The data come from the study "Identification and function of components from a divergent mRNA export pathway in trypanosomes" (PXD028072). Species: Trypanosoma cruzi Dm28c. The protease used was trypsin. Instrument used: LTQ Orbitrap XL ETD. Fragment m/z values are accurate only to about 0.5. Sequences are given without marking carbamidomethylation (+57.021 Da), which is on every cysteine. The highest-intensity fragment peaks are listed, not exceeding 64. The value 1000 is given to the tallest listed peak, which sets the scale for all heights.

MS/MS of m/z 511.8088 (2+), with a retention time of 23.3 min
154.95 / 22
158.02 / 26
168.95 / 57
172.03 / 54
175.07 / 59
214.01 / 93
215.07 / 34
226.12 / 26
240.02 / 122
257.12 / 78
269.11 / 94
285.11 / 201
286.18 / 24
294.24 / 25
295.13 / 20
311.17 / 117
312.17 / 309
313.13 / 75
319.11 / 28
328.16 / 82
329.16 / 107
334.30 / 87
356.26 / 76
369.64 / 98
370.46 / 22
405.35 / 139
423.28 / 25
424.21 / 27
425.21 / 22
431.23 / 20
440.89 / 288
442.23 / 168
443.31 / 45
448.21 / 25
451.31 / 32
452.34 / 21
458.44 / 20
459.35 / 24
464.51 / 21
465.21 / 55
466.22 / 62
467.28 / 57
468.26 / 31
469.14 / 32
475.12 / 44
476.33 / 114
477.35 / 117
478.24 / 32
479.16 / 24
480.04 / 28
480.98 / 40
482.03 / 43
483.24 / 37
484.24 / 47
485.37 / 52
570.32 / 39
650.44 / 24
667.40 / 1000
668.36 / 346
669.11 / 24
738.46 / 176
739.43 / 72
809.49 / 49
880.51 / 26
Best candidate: AAAAAPKPAVR - very high
Molecular formula: C45H79N15O12
Mass error: -0.2 ppm
Bond coverage: 8 of 10
Order not fixed by the main ion series: P8-V10
Marked peaks:
mz,ion
158.02,y1-NH3
175.07,y1
214.01,b3
285.11,b4
328.16,y3-NH3 or a5
334.30,y6++
356.26,b5
369.64,y7++
405.35,y8++
424.21,y4-H2O
440.89,y9++
442.23,y4
443.31,y4 iso1
476.33,y10++
570.32,y5
667.40,y6
668.36,y6 iso1
738.46,y7
739.43,y7 iso1
809.49,y8
880.51,y9